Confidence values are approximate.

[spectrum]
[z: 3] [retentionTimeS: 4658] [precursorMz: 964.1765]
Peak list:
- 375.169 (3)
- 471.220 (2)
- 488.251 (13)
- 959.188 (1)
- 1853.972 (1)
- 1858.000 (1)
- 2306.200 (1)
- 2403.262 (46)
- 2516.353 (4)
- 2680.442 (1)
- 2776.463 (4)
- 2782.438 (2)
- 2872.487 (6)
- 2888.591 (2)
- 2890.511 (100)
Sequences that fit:
1. NPYLPPETVTYLKDILTSNNIEVEK (prob. 60%)
Precursor neutral mass: 2889.508 Da
Peak labels: 2306.200: y20, 2403.262: y21, 2516.353: y22, 2776.463: y24, 375.169: b3, 488.251: b4, 1858.000: b16, 471.220: b4-NH3, 2890.511: precursor

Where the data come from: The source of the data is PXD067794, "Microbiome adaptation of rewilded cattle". The sample under study is from Bos taurus. Conditions of this sample: material: feces; setting: rewilded free-ranging herd, forest and coastal foraging; extract: microbial cell protein, in-gel tryptic digest. Digestion of the proteins employed trypsin. The peptides were measured on timsTOF Pro.